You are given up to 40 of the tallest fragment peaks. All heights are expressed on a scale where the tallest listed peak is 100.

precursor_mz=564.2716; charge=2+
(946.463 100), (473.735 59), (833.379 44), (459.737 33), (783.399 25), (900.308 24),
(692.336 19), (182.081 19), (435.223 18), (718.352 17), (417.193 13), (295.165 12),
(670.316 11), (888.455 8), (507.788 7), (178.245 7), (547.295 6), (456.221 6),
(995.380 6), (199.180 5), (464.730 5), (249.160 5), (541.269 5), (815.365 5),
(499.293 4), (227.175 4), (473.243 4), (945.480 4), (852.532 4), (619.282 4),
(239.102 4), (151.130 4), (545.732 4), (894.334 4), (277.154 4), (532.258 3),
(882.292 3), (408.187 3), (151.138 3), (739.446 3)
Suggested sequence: YPRSDVDLY, confident
PTMs: none
Formula: C51H74N12O17
Calculated monoisotopic mass: 1126.5295 Da
Precursor mass error: -0.7 ppm
Intensity explained: 58%
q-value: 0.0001
Taxon: Homo sapiens
Order taken from the database: Y1-D5
Marked peaks:
182.081 y_1
277.154 y_2-H2O
295.165 y_2
408.187 b_7-H2O²⁺
417.193 b_7²⁺
456.221 internal PRSD
464.730 b_8-H2O²⁺
473.735 b_8²⁺
619.282 b_5
670.316 internal PRSDVD
718.352 b_6
815.365 b_7-H2O
833.379 b_7
946.463 b_8

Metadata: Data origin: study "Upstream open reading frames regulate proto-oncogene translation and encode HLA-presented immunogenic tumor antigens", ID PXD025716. The analysed material came from Homo sapiens. Sample conditions: material: CD34-enriched hematopoietic progenitor cells from mobilized blood; clinical group: benign (no hematological malignancy); extract: HLA class I peptides (W6/32 immunoaffinity); method: nano-LC-MS/MS, Orbitrap Fusion Lumos, CID, positive. Peptides analyzed as is, no protease digest. Ions fragmented via CID.